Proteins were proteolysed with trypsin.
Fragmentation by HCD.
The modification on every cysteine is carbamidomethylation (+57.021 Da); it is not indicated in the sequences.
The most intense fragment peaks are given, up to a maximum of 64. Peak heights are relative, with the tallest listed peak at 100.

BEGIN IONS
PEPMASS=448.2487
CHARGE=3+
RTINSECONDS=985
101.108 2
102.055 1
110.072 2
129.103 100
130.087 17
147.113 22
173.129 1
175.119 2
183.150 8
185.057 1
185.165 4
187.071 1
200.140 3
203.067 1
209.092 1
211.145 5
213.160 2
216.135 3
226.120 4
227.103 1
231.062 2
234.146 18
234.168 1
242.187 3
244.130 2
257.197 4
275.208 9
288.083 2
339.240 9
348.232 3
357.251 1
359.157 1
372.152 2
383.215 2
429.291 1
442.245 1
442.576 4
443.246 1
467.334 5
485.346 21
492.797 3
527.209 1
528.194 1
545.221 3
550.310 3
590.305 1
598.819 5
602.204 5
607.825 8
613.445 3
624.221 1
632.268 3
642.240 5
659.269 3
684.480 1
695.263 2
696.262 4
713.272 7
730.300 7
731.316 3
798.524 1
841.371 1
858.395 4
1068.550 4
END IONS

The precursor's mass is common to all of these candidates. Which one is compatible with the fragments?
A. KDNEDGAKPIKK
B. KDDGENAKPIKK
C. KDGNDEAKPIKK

B, KDDGENAKPIKK. A count of matched b and y ions gives 13 for A, 16 for B and 13 for C.

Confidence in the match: high, 99%
Fragment ions: 101.108: a1, 102.055: immonium E, 129.103: y1-H2O, 130.087: y1-NH3, 147.113: y1, 183.150: int(PI-CO), 187.071: int(GE), 200.140: int(AK), 203.067: int(DD-CO), 211.145: int(PI), 216.135: a2, 226.120: b2-H2O, 227.103: b2-NH3, 231.062: int(DD), 242.187: int(IK), 244.130: b2, 257.197: y2-H2O, 275.208: y2, 288.083: int(DDG), 339.240: int(KPI), 359.157: b3, 372.152: int(GENA), 442.245: precursor-H2O^3, 442.576: precursor-NH3^3, 467.334: y4-H2O, 485.346: y4, 492.797: y9^2, 527.209: b5-H2O, 528.194: b5-NH3, 545.221: b5, 550.310: y10^2, 590.305: b11-NH3^2, 598.819: b11^2, 607.825: y11^2, 613.445: y5, 642.240: b6-NH3, 659.269: b6, 684.480: y6, 713.272: b7-NH3, 730.300: b7, 798.524: y7, 841.371: b8-NH3, 858.395: b8